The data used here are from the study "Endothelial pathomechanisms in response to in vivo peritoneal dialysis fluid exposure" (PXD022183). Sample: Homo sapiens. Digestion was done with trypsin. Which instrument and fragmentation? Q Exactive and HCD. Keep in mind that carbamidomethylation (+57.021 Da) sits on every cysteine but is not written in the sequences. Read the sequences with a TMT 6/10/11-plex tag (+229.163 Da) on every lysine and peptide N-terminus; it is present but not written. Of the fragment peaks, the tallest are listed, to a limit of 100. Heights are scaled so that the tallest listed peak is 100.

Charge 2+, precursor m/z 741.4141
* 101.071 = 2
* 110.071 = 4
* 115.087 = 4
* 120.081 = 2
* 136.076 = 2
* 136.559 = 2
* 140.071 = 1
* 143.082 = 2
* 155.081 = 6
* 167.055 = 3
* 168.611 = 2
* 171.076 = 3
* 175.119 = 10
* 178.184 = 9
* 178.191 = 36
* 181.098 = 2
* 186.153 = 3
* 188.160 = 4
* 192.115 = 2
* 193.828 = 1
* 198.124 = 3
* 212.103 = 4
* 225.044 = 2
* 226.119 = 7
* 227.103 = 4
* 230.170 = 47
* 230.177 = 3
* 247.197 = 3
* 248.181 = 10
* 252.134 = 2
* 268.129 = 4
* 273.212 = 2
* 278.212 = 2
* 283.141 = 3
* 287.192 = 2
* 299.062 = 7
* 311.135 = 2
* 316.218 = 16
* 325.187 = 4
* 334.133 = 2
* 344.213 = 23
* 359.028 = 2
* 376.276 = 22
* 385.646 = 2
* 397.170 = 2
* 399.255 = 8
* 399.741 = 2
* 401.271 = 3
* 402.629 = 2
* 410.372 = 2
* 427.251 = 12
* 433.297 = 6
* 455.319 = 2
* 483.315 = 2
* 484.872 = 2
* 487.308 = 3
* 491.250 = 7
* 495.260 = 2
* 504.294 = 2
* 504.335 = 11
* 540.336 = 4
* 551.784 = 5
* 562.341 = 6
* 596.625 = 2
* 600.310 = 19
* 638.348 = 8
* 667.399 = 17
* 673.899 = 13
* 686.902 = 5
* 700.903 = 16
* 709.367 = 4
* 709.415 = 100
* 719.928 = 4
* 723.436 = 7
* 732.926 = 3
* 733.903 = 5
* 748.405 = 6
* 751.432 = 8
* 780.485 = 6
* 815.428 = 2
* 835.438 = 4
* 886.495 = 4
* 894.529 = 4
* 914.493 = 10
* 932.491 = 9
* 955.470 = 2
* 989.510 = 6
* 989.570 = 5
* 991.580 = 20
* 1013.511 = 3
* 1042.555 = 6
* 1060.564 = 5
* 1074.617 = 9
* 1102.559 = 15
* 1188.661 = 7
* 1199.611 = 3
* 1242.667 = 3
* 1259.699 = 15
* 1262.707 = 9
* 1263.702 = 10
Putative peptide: NM[Oxidation]PNLYQK, 99%
Mods: oxidation on M2
Theoretical neutral mass: 1480.8114 Da
Explained intensity: 46%
Cleavages seen: 7 of 7
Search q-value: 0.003
Protein: Stress-induced-phosphoprotein 1 (STIP1, P31948)
Protein's organism: Homo sapiens
Precursor neutral mass: 1480.814 Da
Termini: one end was not made by the enzyme
Matched peaks: 101.071 -> imm(Q) | 136.076 -> imm(Y) | 230.170 -> tag ion | 316.218 -> a1+ | 344.213 -> b1+ | 376.276 -> y1+ | 427.251 -> b2-CH4SO+ | 487.308 -> y2-NH3+ | 491.250 -> b2+ | 504.335 -> y2+ | 638.348 -> b4-CH4SO+ | 667.399 -> y3+ | 709.415 -> prec-CH4SO++ | 751.432 -> b5-CH4SO+ | 780.485 -> y4+ | 815.428 -> b5+ | 894.529 -> y5+ | 914.493 -> b6-CH4SO+ | 991.580 -> y6+ | 1042.555 -> b7-CH4SO+ | 1074.617 -> y7-CH4SO+